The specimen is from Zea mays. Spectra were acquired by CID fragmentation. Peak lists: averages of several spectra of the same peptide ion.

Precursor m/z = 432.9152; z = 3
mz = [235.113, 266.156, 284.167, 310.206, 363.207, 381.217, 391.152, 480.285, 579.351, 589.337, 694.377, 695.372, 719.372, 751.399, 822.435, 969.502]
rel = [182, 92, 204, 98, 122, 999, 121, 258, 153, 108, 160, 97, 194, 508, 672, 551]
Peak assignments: 284.167 = y2 +HK, 381.217 = y3 +P, 480.285 = y4 +V, 579.351 = y5 +V, 694.377 = y6 +D, 751.399 = y7 +G, 822.435 = y8 +A, 969.502 = y9 +F, 266.156 = y2-H2O, 363.207 = y3-H2O, 310.206 = b3-H2O, 235.113 = int(PH), 391.152 = int(FAGD), 695.372 = y6 M+1
Sequences that fit:
1) ITIFAGDVVPHK, 99%
Modifications: none; Monoisotopic mass: 1295.7238 Da; Share of listed intensity explained: 93%; Stretches of unproven order: I1-I3, H11-K12